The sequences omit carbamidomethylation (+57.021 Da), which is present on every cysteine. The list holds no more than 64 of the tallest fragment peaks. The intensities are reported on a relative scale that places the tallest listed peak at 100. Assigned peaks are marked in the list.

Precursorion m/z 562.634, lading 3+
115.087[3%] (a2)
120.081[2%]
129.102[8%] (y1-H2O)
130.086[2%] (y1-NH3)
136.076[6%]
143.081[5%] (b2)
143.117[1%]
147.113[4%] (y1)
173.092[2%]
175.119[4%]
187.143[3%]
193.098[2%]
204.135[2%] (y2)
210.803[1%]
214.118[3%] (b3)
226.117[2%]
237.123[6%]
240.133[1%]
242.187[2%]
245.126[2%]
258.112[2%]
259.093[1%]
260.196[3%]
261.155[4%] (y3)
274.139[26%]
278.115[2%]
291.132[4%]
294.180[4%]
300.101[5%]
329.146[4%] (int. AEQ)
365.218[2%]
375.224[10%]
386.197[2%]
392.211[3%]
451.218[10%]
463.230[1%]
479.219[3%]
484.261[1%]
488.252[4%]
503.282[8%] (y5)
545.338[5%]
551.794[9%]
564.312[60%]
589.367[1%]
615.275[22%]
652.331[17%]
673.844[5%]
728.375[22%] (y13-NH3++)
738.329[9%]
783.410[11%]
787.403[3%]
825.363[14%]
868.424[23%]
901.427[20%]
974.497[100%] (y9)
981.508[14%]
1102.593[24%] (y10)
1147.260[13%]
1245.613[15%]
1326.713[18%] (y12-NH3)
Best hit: AAAEQLKPCTLELGGK - confident
Modified residues: only the fixed ones; Theoretical neutral mass: 1684.8818 Da; Share of listed intensity explained: 37%; Neutral mass: 1684.880 Da

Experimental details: Species sampled: Chlamydomonas reinhardtii. Sample details: material: cells, membrane-enriched pellet; treatment: control (UV-B blocked); time: 16 h; medium: High Salt Medium. Protease used: trypsin. Instrument = Q Exactive HF.